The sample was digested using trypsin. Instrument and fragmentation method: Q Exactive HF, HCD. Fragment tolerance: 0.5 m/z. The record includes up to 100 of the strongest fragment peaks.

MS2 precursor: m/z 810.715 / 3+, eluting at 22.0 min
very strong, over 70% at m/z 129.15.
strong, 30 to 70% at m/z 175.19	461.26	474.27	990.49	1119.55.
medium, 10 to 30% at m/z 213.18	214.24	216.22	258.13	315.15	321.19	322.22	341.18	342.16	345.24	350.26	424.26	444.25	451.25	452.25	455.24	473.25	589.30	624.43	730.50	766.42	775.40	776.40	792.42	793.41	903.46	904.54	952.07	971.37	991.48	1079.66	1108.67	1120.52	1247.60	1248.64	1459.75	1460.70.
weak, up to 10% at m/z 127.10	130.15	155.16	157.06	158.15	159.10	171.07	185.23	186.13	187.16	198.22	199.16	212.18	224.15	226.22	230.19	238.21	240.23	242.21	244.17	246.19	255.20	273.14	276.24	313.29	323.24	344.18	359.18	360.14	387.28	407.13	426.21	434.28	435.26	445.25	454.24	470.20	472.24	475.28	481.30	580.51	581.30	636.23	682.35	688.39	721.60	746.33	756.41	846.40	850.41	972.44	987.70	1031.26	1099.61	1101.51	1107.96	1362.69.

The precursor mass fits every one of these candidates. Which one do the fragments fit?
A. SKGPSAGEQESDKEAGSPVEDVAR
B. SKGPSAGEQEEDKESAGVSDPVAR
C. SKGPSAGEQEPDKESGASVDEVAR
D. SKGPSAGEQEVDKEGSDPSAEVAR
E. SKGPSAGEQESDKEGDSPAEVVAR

Which one? C, SKGPSAGEQEPDKESGASVDEVAR.

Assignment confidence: 0.99
Peaks accounted for: 157.06 -> y1-H2O, 158.15 -> y1-NH3, 175.19 -> y1, 198.22 -> b2-H2O, 216.22 -> b2, 246.19 -> y2, 255.20 -> b3-H2O, 273.14 -> b3, 345.24 -> y3, 452.25 -> y9++, 455.24 -> y13+++, 474.27 -> y4, 475.28 -> y4 13C, 589.30 -> y5, 624.43 -> y12++, 688.39 -> y6, 730.50 -> y14++, 775.40 -> y7, 776.40 -> y7 13C, 846.40 -> y8, 903.46 -> y9, 904.54 -> y9 13C, 952.07 -> y18++, 971.37 -> b10, 987.70 -> y19++, 990.49 -> y10, 991.48 -> y10 13C, 1031.26 -> y20++, 1079.66 -> y21++, 1101.51 -> y11-H2O, 1107.96 -> y22++, 1119.55 -> y11, 1120.52 -> y11 13C, 1247.60 -> y12, 1248.64 -> y12 13C, 1362.69 -> y13, 1459.75 -> y14, 1460.70 -> y14 13C